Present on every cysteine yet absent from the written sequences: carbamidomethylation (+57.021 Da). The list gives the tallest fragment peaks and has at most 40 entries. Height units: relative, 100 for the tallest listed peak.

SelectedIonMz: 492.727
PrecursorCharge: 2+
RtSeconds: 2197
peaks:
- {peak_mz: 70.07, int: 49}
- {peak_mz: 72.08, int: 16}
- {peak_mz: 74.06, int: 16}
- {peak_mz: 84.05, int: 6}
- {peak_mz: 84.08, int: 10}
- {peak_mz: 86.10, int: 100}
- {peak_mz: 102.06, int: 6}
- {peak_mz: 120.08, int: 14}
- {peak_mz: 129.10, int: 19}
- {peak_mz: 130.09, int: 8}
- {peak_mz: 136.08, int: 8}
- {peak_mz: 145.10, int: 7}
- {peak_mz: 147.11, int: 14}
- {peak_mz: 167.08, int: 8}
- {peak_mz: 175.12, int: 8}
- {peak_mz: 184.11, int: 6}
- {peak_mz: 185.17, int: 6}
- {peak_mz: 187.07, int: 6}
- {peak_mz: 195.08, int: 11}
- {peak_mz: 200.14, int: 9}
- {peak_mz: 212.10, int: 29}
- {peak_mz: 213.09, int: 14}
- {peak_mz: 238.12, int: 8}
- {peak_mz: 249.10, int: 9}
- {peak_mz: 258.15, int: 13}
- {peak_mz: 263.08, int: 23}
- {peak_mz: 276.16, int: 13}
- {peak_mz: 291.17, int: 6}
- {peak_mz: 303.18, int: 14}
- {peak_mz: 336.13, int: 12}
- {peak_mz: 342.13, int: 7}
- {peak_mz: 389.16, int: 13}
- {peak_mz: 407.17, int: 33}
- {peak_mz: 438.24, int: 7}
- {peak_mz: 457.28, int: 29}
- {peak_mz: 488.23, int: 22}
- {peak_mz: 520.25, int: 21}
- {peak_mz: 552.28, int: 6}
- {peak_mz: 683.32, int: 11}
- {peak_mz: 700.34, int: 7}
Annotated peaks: 74.06 (imm(T)); 84.08 (imm(K-NH3)); 102.06 (a1); 120.08 (imm(F)); 129.10 (y1-H2O); 130.09 (y1-NH3); 147.11 (y1); 213.09 (b2-H2O); 291.17 (y3); 438.24 (y4); 552.28 (y5); 683.32 (y6)
Match: [Acetyl]-STAMNFGSK 90%
PTMs: acetylation on the N-terminus
Intensity explained: 21%
From protein: Cytochrome c oxidase assembly protein COX19 (COX19, A0ABI7W9V8)
Protein positions: 2-10
Organism: Felis catus
Neutral mass: 983.439 Da
Order not shown by the fragments: S1-A3, G7-S8

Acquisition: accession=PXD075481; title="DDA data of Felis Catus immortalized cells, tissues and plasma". The sample comes from Felis catus. The protease here was trypsin. Acquired on Q Exactive HF with HCD.